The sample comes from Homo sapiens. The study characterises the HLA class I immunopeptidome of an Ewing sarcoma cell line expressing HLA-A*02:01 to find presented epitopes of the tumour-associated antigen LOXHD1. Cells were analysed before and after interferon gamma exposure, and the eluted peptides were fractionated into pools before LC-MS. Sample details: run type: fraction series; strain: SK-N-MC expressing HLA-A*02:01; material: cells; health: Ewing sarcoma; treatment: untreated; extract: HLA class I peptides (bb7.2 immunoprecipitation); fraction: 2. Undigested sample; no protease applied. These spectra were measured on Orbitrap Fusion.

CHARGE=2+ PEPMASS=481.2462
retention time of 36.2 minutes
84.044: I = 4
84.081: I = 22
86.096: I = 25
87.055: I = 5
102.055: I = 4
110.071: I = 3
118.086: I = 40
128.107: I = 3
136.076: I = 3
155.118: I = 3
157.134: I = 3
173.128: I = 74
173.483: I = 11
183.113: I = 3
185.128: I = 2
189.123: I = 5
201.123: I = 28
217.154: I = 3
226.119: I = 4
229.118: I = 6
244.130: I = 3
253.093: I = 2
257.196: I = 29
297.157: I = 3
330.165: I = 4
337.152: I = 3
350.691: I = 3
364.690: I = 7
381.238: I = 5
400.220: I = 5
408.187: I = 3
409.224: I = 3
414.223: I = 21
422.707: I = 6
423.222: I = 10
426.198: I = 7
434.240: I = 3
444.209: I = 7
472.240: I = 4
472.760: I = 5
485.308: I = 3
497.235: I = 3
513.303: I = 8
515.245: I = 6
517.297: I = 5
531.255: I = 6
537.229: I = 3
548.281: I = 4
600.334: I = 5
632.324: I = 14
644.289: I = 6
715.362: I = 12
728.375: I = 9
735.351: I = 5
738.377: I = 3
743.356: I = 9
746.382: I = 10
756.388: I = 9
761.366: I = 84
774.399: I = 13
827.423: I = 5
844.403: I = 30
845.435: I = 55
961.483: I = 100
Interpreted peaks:
- 84.04: Imm-E-H2O
- 84.08: Imm-K-NH3
- 86.10: Imm-L/I
- 102.06: Imm-E
- 118.09: y1
- 173.13: a2
- 183.11: b2-H2O
- 201.12: b2
- 229.12: y2-H2O
- 244.13: int DK
- 330.17: b3
- 400.22: int KAAE
- 422.71: b8²⁺
- 444.21: int EDKA
- 472.24: p-H2O²⁺
- 517.30: y5
- 632.32: y6
- 715.36: b7
- 743.36: y7-H2O
- 761.37: y7
- 844.40: b8
- 961.48: p
Ranked matches:
  SLEDKAAEV | very strong
Molecular formula: C40H68N10O17
Precursor error: +1.5 ppm
Share of listed intensity explained: 62%
Backbone bonds with an ion: 5 of 8
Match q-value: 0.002
Organism: Homo sapiens
Neutral mass: 960.478 Da
Residues the ladder does not order: S1-L2, K5-A7
Further peaks fit a co-eluting peptide: KIGDVSSSAV/2 at m/z 481.76, with y2 189.12, b5 513.30, b6 600.33, b8 774.40, b9 845.44